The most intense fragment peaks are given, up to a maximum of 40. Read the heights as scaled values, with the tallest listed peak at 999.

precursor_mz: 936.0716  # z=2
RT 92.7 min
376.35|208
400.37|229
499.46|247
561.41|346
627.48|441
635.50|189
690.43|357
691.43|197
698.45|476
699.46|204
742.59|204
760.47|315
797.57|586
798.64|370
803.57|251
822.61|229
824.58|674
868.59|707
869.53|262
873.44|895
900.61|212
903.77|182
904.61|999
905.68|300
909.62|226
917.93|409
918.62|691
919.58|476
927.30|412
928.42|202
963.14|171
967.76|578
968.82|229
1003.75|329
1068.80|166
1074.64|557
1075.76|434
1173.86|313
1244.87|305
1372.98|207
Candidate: [TMT6plex]-GLVQAVAVTIENAK[TMT6plex]
Certainty: 99%
Modified residues: a TMT 6/10/11-plex tag on the N-terminus and a TMT 6/10/11-plex tag on K14; Molecular formula: C78[13C]8H149N19[15N]2O24; Calculated monoisotopic mass: 1870.1293 Da; Precursor error: -0.4 ppm; Share of listed intensity explained: 66%; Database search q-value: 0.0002; Order not shown by the fragments: G1-L2, N12-A13
Annotation:
| m/z | ion |
|---|---|
| 376.35 | y1 |
| 400.37 | b2 |
| 499.46 | b3 |
| 561.41 | y3 |
| 627.48 | b4 |
| 690.43 | y4 |
| 691.43 | y4 isotope |
| 698.45 | b5 |
| 699.46 | b5 isotope |
| 797.57 | b6 |
| 798.64 | b6 isotope |
| 803.57 | y5 |
| 868.59 | b7 |
| 869.53 | b7 isotope |
| 904.61 | y6 |
| 905.68 | y6 isotope |
| 927.30 | p-H2O++ |
| 967.76 | b8 |
| 968.82 | b8 isotope |
| 1003.75 | y7 |
| 1068.80 | b9 |
| 1074.64 | y8 |
| 1075.76 | y8 isotope |
| 1173.86 | y9 |
| 1244.87 | y10 |
| 1372.98 | y11 |

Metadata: Sample organism: Synechococcus elongatus PCC 7942 = FACHB-805. The study asks how the circadian clock controls glycogen metabolism in the cyanobacterium Synechococcus elongatus PCC 7942, focusing on rhythmic condensation of glycogen synthase GlgA. Cells collected at dawn and dusk were separated into insoluble pellet and soluble supernatant fractions, and their proteomes were compared by TMT-labelled quantitative proteomics. Recorded for this sample: strain: PCC 7942; time: dusk; extract: insoluble pellet fraction. Protein digestion was performed with trypsin. The peptide ions were fragmented by CID; the mass spectrometer was Orbitrap Fusion Lumos. Fragment tolerance: 0.5 m/z.